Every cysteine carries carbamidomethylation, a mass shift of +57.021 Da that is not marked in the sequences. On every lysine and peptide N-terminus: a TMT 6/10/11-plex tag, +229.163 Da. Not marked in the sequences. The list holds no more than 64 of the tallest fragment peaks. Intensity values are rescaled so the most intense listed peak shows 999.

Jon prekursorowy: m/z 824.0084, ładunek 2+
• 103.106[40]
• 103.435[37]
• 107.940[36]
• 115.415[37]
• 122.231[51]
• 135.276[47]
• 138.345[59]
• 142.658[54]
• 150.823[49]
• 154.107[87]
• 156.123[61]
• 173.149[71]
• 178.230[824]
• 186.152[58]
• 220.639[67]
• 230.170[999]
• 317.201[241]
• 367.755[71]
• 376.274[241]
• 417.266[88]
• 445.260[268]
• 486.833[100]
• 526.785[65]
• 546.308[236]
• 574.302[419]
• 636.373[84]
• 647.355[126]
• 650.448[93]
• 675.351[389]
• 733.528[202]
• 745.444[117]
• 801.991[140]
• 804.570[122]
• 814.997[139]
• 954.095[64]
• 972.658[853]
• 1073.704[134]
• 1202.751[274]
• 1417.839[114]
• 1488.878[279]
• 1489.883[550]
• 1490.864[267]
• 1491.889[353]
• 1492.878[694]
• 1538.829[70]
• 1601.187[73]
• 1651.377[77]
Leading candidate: SQETPAAKK, 99%
Mods: only the fixed ones | Molecular formula: C64[13C]12H130N15[15N]3O21 | Calculated mass: 1645.9972 Da | Intensity explained: 52% | Protein: U1 small nuclear ribonucleoprotein A (Snrpa, A0A9K3Y6T2) | Neutral mass: 1646.002 Da
Peaks accounted for: 230.170 (tag ion), 972.658 (y5), 574.302 (b3), 675.351 (b4), 1202.751 (y7), 445.260 (b2), 376.274 (y1), 317.201 (b1), 546.308 (a3), 733.528 (y2), 814.997 (prec-H2O²⁺), 1073.704 (y6), 647.355 (a4), 804.570 (y3), 486.833 (y5²⁺), 417.266 (a2), 636.373 (b8²⁺)

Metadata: Source organism: Rattus norvegicus. Heated tissue or blood lysates processed with modified SP3, trypsin digestion, TMT10 labelling; shotgun LC-MS/MS on Q Exactive and Orbitrap Fusion Lumos. For digestion, trypsin was used. Method used for fragmentation: HCD.